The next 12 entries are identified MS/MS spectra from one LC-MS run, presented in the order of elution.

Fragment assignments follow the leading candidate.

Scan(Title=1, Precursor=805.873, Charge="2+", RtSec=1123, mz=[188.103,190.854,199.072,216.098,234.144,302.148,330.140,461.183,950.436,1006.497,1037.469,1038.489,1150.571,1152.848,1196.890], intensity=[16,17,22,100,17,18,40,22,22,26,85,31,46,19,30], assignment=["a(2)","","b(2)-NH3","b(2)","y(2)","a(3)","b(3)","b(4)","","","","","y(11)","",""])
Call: NTNMISSNSNSNISK
Certainty: 90%
Mods: none
Elemental formula: C62H107N21O27S
Calculated mass: 1609.7366 Da

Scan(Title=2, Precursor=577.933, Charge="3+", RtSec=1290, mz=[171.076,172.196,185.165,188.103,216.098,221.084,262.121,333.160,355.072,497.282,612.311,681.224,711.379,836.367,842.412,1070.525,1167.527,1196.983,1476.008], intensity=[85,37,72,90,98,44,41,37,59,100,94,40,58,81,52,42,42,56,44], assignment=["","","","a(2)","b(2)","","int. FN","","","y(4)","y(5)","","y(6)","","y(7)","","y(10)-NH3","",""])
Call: NTNAFNNNMVDHNVK
Certainty: 90%
Mods: none
Elemental formula: C71H110N24O25S
Calculated mass: 1730.7795 Da

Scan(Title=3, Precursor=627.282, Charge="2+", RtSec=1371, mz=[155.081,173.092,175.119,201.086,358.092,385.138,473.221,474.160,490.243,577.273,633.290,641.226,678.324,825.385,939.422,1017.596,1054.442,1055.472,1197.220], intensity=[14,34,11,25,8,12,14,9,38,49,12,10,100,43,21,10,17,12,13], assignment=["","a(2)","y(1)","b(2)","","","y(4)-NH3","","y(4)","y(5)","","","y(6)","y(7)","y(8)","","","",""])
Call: AENNFTSPMSR
Certainty: 99%
Mods: none
Elemental formula: C51H80N16O19S
Calculated mass: 1252.5506 Da

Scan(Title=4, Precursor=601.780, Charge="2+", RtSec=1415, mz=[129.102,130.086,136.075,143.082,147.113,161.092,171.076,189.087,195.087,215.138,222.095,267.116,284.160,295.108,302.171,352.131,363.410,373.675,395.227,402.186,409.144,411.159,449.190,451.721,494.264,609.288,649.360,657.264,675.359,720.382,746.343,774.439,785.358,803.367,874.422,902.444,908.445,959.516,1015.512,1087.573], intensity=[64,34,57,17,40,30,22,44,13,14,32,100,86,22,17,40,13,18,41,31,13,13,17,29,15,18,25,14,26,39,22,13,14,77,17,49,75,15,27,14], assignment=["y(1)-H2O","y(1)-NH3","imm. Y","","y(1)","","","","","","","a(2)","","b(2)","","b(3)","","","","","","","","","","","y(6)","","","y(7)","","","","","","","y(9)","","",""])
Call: MYGMATSSNIK
Certainty: 99%
Mods: none
Elemental formula: C50H83N13O17S2
Calculated mass: 1201.5471 Da

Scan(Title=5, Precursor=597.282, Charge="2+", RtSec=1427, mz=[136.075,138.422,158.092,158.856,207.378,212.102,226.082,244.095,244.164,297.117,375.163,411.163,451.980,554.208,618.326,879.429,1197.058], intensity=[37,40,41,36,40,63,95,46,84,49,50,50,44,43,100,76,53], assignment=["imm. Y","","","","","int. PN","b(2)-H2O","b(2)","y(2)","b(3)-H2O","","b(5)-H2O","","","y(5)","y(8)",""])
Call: ENAGGFPNYPK
Certainty: 90%
Mods: none
Elemental formula: C54H76N14O17
Calculated mass: 1192.5513 Da

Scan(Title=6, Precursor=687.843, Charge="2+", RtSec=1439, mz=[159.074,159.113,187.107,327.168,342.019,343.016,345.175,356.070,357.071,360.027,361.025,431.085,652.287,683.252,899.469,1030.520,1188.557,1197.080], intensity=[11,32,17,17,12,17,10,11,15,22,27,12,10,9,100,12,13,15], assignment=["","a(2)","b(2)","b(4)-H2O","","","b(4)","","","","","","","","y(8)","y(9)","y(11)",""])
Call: SVSAMPNVNNVSR
Certainty: 90%
Mods: none
Elemental formula: C55H95N19O20S
Calculated mass: 1373.6721 Da

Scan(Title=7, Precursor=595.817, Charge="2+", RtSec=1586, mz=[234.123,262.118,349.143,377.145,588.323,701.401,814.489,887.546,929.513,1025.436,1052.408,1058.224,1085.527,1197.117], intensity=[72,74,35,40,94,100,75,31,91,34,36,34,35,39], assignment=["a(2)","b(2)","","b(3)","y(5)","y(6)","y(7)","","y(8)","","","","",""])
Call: NFDILNGNKR
Certainty: 90%
Mods: none
Elemental formula: C51H83N17O16
Calculated mass: 1189.6204 Da

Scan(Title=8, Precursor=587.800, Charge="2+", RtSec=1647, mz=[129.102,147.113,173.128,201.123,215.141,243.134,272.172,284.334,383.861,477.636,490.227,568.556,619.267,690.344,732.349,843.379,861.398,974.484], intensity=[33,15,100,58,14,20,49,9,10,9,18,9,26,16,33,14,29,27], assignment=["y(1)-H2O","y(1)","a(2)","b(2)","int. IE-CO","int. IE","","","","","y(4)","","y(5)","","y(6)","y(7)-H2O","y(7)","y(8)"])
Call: SLIELENNDK
Certainty: 99%
Mods: none
Elemental formula: C49H83N13O20
Calculated mass: 1173.5877 Da

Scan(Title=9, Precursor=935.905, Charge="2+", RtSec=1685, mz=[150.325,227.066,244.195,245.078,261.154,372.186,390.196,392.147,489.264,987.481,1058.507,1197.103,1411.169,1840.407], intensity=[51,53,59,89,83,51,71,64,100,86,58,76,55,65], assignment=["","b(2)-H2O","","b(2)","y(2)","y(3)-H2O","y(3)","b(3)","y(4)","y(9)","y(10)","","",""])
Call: EDFFNC(cam)AGNNNVVENK
Certainty: 90%
Mods: carbamidomethylation on C6
Elemental formula: C78H115N23O29S
Calculated mass: 1869.7952 Da

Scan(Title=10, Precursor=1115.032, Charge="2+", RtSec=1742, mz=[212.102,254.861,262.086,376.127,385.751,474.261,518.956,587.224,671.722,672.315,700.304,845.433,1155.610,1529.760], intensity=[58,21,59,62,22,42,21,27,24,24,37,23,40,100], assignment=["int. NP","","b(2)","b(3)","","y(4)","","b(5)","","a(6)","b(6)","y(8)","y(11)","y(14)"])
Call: M(ox)NNPNIPNYPNVNVSAPETK
Certainty: 90%
Mods: oxidation on M1
Elemental formula: C95H149N27O33S
Calculated mass: 2228.0532 Da

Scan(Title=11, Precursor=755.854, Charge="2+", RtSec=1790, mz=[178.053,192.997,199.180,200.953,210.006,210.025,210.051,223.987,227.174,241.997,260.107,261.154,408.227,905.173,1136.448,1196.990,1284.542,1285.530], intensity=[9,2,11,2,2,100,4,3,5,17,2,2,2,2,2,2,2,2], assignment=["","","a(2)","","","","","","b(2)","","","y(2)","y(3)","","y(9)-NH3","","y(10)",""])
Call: LIMQENENMFNK
Certainty: 90%
Mods: none
Elemental formula: C64H103N17O21S2
Calculated mass: 1509.6956 Da

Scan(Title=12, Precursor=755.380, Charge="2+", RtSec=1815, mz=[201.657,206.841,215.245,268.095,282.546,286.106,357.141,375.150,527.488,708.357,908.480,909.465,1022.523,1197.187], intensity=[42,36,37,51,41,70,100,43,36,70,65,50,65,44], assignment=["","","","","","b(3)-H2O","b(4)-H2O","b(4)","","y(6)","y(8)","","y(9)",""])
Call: DTSAINSIGNNLYK
Certainty: 90%
Mods: none
Elemental formula: C64H104N18O24
Calculated mass: 1508.7471 Da

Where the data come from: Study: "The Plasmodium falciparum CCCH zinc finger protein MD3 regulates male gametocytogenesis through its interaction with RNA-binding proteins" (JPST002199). Recorded for this sample: organism: Plasmodium falciparum. The protease here was trypsin. Dissociation method: HCD.